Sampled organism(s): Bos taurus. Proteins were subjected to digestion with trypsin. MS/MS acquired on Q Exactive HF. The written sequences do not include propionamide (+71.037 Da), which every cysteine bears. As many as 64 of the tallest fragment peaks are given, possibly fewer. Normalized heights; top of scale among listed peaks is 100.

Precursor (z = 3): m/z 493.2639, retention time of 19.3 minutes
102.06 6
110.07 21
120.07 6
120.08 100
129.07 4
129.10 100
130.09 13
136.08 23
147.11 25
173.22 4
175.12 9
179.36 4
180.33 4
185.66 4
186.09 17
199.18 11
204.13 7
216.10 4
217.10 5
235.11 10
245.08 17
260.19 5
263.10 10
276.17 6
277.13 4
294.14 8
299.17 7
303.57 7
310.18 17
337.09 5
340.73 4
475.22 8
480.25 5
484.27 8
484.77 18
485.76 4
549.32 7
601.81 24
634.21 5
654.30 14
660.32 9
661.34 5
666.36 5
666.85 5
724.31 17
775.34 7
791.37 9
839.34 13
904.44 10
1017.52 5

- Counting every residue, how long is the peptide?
  Number of residues: 12.

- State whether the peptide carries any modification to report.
  No, none to report.

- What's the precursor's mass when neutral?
  From (m/z − 1.00728) × 3 we get 1476.770 Da.

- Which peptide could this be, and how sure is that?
  - FKGQILHSQEYK 99%

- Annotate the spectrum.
    102.06 E immonium
  110.07 H immonium
  120.08 F immonium
  129.10 y1-18
  130.09 y1-17
  136.08 Y immonium
  147.11 y1
  186.09 int(GQ)
  216.10 int(SQ)
  276.17 b2
  299.17 int(GQI)
  310.18 y2
  601.81 y10^2
  654.30 y5
  791.37 y6
  904.44 y7
  1017.52 y8

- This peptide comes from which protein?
  Flavin-containing monooxygenase (FMO4, G5E5J8), residues 166 to 177.

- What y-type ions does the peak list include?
  y1, y2, y5, y6, y7, y8 and y10.

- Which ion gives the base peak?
  It is F immonium at m/z 120.08: the immonium ion of phenylalanine.

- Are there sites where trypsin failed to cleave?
  Missed sites: 1, after K2.